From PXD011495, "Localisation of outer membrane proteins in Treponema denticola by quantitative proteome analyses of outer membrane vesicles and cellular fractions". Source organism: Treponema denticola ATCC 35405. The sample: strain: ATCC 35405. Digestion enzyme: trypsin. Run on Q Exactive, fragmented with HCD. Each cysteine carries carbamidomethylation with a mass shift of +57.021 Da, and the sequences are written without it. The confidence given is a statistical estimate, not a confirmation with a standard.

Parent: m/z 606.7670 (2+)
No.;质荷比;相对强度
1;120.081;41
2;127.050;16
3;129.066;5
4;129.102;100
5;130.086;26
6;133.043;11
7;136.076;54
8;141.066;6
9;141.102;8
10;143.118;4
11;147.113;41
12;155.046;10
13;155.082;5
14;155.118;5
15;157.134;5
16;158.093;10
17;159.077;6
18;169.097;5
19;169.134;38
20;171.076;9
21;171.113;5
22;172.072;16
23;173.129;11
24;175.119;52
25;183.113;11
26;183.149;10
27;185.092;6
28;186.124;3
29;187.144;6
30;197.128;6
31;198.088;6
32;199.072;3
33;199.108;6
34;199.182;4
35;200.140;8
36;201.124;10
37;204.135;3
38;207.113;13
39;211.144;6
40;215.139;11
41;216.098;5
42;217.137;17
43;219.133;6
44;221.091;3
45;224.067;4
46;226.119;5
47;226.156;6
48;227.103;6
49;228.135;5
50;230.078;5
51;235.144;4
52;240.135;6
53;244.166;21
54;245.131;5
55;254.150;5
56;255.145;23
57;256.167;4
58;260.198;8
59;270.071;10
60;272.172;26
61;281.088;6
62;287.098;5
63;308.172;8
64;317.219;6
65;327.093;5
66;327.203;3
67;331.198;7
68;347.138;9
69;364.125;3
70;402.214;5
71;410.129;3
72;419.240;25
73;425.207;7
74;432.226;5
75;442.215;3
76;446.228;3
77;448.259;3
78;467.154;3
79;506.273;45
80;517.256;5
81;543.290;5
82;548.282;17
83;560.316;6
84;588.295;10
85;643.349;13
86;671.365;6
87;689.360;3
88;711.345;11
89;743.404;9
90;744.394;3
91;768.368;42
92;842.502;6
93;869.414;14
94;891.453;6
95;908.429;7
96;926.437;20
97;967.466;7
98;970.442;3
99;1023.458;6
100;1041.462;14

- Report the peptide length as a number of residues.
  11 residues long.

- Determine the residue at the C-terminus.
  R = arginine.

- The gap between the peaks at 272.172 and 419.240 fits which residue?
  The spacing comes out at 147.068. That corresponds to phenylalanine (F), residue mass 147.068.

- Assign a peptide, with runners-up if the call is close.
  * GNDGTGYEFPR (99%)

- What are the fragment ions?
  - 120.08: F immonium
- 136.08: Y immonium
- 155.05: b2-NH3+
- 158.09: y1-NH3+
- 172.07: b2+
- 175.12: y1+
- 198.09: internal-GTG-H2O
- 216.10: internal-GTG
- 255.15: y2-NH3+
- 270.07: b3-NH3+
- 272.17: y2+
- 287.10: b3+
- 327.09: b4-NH3+
- 402.21: y3-NH3+
- 419.24: y3+
- 548.28: y4+
- 711.35: y5+
- 768.37: y6+
- 869.41: y7+
- 908.43: y8-H2O+
- 926.44: y8+
- 1023.46: y9-H2O+
- 1041.46: y9+

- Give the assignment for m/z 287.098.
  Peak at m/z 287.098, assigned b3+: the first 3 residues (GND), charge 1+.

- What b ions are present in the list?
  b2 and b3.

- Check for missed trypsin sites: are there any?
  No.